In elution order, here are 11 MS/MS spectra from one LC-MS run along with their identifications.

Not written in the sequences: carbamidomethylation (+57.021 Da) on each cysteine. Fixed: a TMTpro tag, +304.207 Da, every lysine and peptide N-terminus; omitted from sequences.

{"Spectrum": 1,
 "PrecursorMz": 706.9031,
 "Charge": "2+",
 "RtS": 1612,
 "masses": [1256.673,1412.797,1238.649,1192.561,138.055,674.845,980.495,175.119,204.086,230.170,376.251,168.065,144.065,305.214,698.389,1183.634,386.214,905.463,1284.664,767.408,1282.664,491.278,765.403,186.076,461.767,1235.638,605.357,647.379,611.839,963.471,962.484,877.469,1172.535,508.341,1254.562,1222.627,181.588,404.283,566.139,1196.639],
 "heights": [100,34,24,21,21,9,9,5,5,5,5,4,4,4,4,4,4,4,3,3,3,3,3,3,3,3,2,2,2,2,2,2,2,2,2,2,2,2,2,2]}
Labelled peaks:
| m/z | ion |
|---|---|
| 305.214 | tag ion |
| 376.251 | b1 |
| 461.767 | y5²⁺ |
| 491.278 | b2 |
| 508.341 | y2 |
| 647.379 | b3 |
| 698.389 | prec-NH3²⁺ |
| 877.469 | a5 |
| 905.463 | b5 |
| 962.484 | b6 |
| 1412.797 | prec |
Putative IDs:
  ADREEGK (highly likely)

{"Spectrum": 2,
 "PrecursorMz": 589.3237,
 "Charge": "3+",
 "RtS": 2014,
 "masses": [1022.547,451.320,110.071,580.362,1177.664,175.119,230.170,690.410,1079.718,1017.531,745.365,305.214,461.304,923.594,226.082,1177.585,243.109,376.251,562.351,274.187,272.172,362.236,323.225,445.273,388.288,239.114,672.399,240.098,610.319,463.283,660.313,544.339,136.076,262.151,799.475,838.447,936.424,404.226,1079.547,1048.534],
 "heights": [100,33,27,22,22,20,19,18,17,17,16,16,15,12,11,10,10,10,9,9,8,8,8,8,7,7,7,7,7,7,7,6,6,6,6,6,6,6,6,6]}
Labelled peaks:
| m/z | ion |
|---|---|
| 110.071 | H immonium |
| 305.214 | tag ion |
| 362.236 | b1 |
| 451.320 | y1 |
| 461.304 | b2 |
| 562.351 | y2-H2O |
| 580.362 | y2 |
| 672.399 | b4-H2O |
| 690.410 | b4 |
| 838.447 | y4 |
Putative IDs:
  GVQTHTEEEK (almost certain)

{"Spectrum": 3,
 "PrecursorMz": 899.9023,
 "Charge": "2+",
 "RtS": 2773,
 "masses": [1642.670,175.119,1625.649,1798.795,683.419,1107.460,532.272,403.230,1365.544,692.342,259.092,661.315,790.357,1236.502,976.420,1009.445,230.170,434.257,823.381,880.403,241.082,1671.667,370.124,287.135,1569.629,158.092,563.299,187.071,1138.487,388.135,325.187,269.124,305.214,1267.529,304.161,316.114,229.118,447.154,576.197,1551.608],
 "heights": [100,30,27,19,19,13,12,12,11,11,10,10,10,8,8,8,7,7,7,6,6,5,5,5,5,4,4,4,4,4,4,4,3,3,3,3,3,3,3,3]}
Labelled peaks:
| m/z | ion |
|---|---|
| 158.092 | y1-NH3 |
| 175.119 | y1 |
| 187.071 | internal-GE |
| 229.118 | internal-EV |
| 241.082 | internal-EE-H2O |
| 259.092 | internal-EE |
| 287.135 | y2-NH3 |
| 304.161 | y2 |
| 305.214 | tag ion |
| 316.114 | internal-GEE |
| 370.124 | internal-EEE-H2O |
| 388.135 | internal-EEE |
| 403.230 | y3 |
| 434.257 | b1 |
| 447.154 | internal-EEMG |
| 532.272 | y4 |
| 563.299 | b2 |
| 661.315 | y5 |
| 692.342 | b3 |
| 790.357 | y6 |
| 823.381 | b4 |
| 880.403 | b5 |
| 976.420 | y8 |
| 1009.445 | b6 |
| 1107.460 | y9 |
| 1138.487 | b7 |
| 1236.502 | y10 |
| 1267.529 | b8 |
| 1365.544 | y11 |
| 1798.795 | prec |
Putative IDs:
  EEEMGEEEEVER (almost certain)

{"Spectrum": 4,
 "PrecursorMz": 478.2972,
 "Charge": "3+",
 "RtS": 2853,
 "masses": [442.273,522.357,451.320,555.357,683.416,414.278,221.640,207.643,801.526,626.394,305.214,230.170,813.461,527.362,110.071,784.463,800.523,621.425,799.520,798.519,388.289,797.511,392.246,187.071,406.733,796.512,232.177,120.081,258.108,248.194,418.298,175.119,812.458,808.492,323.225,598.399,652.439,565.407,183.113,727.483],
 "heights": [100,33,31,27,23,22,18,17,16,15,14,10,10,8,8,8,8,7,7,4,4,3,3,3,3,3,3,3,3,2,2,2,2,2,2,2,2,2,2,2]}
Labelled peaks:
| m/z | ion |
|---|---|
| 110.071 | H immonium |
| 187.071 | internal-GE |
| 221.640 | b1²⁺ |
| 258.108 | internal-AGE |
| 305.214 | tag ion |
| 406.733 | b5²⁺ |
| 414.278 | a1 |
| 442.273 | b1 |
| 451.320 | y1 |
| 522.357 | y2 |
| 527.362 | a2 |
| 555.357 | b2 |
| 598.399 | a3 |
| 621.425 | y3 |
| 626.394 | b3 |
| 683.416 | b4 |
| 784.463 | a5 |
| 812.458 | b5 |
Putative IDs:
  HLAGEVAK (almost certain)

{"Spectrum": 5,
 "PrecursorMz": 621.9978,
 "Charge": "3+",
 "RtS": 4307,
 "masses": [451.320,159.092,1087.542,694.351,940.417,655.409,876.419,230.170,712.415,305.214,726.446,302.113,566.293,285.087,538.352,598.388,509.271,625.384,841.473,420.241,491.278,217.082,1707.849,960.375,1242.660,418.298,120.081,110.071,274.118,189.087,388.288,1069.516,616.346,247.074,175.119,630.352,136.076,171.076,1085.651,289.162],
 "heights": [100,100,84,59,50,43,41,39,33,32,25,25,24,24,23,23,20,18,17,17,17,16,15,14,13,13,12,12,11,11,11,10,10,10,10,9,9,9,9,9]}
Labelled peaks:
| m/z | ion |
|---|---|
| 305.214 | tag ion |
| 451.320 | y1 |
| 509.271 | b2 |
| 538.352 | y2 |
| 566.293 | b3 |
| 625.384 | y3 |
| 630.352 | b5-CH4SO |
| 694.351 | b5 |
| 712.415 | y4 |
| 876.419 | b7-CH4SO |
| 940.417 | b7 |
Putative IDs:
  GM(ox)GGAMDLVSSSK (almost certain)

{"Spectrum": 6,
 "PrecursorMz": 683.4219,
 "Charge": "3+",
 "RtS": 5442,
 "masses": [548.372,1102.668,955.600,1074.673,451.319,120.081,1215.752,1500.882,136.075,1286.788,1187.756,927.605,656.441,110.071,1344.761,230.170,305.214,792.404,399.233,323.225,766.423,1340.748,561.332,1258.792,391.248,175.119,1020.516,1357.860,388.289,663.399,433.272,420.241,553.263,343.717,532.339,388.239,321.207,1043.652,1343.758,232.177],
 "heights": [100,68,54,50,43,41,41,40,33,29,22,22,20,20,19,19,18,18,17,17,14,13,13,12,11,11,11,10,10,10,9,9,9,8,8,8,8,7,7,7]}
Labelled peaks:
| m/z | ion |
|---|---|
| 120.081 | F immonium |
| 305.214 | tag ion |
| 451.319 | y1 |
| 548.372 | y2 |
| 656.441 | b3-NH3 |
| 663.399 | y3 |
| 927.605 | a6 |
| 955.600 | b6 |
| 1074.673 | a7 |
| 1102.668 | b7 |
| 1187.756 | a8 |
| 1215.752 | b8 |
| 1258.792 | a9 |
| 1286.788 | b9 |
| 1500.882 | b11 |
Putative IDs:
  RIVPGQFLAVDPK (almost certain)

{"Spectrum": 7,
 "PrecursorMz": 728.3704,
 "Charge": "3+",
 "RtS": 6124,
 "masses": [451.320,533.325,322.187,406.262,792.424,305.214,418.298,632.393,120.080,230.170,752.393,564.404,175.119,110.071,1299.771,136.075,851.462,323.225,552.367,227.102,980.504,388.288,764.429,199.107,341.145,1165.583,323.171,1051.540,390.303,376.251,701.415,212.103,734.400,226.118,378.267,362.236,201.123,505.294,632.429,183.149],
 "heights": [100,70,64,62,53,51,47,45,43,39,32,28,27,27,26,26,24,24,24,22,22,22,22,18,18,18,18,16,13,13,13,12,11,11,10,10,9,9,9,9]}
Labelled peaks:
| m/z | ion |
|---|---|
| 120.080 | F immonium |
| 175.119 | y1 |
| 199.107 | internal-PE-CO |
| 201.123 | internal-VT |
| 227.102 | internal-PE |
| 305.214 | tag ion |
| 322.187 | y2 |
| 341.145 | internal-PEN |
| 390.303 | a1 |
| 418.298 | b1 |
| 533.325 | b2 |
| 632.393 | b3 |
| 752.393 | y6 |
| 764.429 | a4 |
| 792.424 | b4 |
| 851.462 | y7 |
| 980.504 | y8 |
| 1051.540 | y9 |
| 1165.583 | y10 |
Putative IDs:
  IDVCPENAEVTLTDFR (almost certain)

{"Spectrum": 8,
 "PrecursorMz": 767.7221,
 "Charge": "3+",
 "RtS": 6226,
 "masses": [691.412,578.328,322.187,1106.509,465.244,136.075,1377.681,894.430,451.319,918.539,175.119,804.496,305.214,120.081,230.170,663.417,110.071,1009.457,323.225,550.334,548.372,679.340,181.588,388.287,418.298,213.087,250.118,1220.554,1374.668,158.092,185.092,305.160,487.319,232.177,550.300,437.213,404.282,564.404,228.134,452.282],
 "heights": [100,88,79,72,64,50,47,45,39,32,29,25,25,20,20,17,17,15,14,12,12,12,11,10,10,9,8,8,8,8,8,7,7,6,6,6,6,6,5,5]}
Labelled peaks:
| m/z | ion |
|---|---|
| 120.081 | F immonium |
| 136.075 | Y immonium |
| 158.092 | y1-NH3 |
| 175.119 | y1 |
| 185.092 | internal-PD-CO |
| 213.087 | internal-PD |
| 228.134 | internal-IN |
| 305.160 | y2-NH3 |
| 305.214 | tag ion |
| 322.187 | y2 |
| 437.213 | y3 |
| 465.244 | b1 |
| 550.300 | y4 |
| 550.334 | a2 |
| 578.328 | b2 |
| 663.417 | a3 |
| 679.340 | y5 |
| 691.412 | b3 |
| 804.496 | b4 |
| 894.430 | y7 |
| 918.539 | b5 |
| 1009.457 | y8 |
| 1106.509 | y9 |
| 1220.554 | y10 |
Putative IDs:
  CLLINYNPDSQELDFR (almost certain)

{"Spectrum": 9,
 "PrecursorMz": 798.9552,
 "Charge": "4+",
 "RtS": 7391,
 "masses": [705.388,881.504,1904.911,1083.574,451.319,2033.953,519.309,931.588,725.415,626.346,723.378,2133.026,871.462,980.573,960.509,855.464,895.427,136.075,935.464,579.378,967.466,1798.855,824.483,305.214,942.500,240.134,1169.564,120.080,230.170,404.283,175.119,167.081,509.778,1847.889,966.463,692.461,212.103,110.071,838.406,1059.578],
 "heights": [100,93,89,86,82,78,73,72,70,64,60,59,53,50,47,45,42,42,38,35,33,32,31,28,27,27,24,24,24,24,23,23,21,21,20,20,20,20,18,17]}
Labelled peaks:
| m/z | ion |
|---|---|
| 136.075 | Y immonium |
| 240.134 | internal-PAA |
| 305.214 | tag ion |
| 451.319 | y1 |
| 579.378 | y2 |
| 626.346 | b3 |
| 692.461 | y3 |
| 725.415 | b4 |
| 824.483 | b5 |
| 881.504 | b6 |
| 931.588 | y6 |
| 980.573 | b7 |
Putative IDs:
  SYAVVGVPPDVMGIGPAYAIPAALQK (highly likely)

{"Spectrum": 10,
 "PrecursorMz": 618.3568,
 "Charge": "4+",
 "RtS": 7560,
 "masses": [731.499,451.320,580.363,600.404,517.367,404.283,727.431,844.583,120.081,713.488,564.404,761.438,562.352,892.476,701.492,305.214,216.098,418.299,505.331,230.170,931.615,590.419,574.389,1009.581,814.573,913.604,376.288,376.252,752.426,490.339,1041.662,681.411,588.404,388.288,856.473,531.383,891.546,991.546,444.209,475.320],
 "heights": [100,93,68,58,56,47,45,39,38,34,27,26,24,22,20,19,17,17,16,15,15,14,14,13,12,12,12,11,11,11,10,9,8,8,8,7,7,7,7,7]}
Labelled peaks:
| m/z | ion |
|---|---|
| 120.081 | F immonium |
| 216.098 | internal-SQ |
| 305.214 | tag ion |
| 376.288 | a1 |
| 404.283 | b1 |
| 444.209 | internal-SQID |
| 451.320 | y1 |
| 517.367 | b2 |
| 562.352 | y2-H2O |
| 580.363 | y2 |
| 590.419 | a3 |
| 600.404 | b3-H2O |
| 713.488 | b4-H2O |
| 727.431 | y3 |
| 731.499 | b4 |
| 844.583 | b5 |
| 856.473 | y4 |
| 913.604 | b6-H2O |
| 931.615 | b6 |
| 1041.662 | b7-H2O |
Putative IDs:
  VLTLLSQIDVNNEFEK (almost certain)

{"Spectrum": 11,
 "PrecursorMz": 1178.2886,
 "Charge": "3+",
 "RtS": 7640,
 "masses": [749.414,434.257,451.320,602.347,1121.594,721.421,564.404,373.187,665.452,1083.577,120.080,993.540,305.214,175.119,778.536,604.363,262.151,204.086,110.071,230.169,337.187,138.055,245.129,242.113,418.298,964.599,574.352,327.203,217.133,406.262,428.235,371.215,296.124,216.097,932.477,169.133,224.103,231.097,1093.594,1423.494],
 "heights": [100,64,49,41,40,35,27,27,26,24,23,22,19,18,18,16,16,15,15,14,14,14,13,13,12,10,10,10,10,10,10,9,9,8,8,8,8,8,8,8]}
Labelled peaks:
| m/z | ion |
|---|---|
| 120.080 | F immonium |
| 217.133 | internal-FP-CO |
| 224.103 | internal-PGS-H2O |
| 231.097 | internal-TE |
| 242.113 | internal-PGS |
| 245.129 | internal-FP |
| 305.214 | tag ion |
| 373.187 | internal-PFQ |
| 406.262 | a1 |
| 434.257 | b1 |
| 451.320 | y1 |
| 564.404 | y2 |
| 574.352 | a3 |
| 602.347 | b3 |
| 665.452 | y3 |
| 721.421 | a4 |
| 749.414 | b4 |
| 778.536 | y4 |
| 964.599 | y6 |
| 993.540 | b6 |
| 1093.594 | a7 |
| 1121.594 | b7 |
Putative IDs:
  EPAFPFQPGSITEVCITFDQADLTIK (highly likely)

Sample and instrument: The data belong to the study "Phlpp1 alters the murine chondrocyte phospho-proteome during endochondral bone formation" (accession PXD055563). Taxonomy: Mus musculus. Digestion enzyme: trypsin. The mass spectrometer used for acquisition was Orbitrap Fusion Lumos.